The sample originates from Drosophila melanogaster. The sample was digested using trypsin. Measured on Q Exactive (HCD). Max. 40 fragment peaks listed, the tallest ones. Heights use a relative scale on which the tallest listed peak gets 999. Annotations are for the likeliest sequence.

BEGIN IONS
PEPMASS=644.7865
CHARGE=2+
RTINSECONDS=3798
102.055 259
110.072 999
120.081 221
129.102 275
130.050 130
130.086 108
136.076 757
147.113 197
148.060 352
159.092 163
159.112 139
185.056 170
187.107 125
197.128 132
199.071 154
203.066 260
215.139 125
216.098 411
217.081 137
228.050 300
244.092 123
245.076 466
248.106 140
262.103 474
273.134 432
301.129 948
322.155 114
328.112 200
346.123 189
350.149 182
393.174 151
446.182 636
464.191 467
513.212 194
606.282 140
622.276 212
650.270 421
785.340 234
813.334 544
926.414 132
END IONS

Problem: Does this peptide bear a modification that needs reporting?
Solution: Modifications to report: none.

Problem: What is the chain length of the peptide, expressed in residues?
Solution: Peptide length = 9 residues.

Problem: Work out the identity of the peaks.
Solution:
- y1 +E, 148.060
- y2 +N, 262.103
- b2 +HY, 301.129
- b3 +Y, 464.191
- b4 +W, 650.270
- b5 +Y, 813.334
- b6 +L, 926.414
- y1-H2O, 130.050
- y2-H2O, 244.092
- y2-NH3, 245.076
- y3-NH3, 346.123
- y5-NH3, 622.276
- b3-H2O, 446.182
- a2, 273.134
- a5, 785.340
- internal LT-H2O, 197.128
- internal LT, 215.139
- internal TN, 216.098
- internal YW-CO, 322.155
- internal YW, 350.149
- internal YYW, 513.212
- E immonium, 102.055
- H immonium, 110.072
- Y immonium, 136.076
- W immonium, 159.092

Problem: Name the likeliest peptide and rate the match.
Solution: HYYWYLTNE
Estimated confidence: confident, 99%

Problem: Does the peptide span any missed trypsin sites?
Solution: No.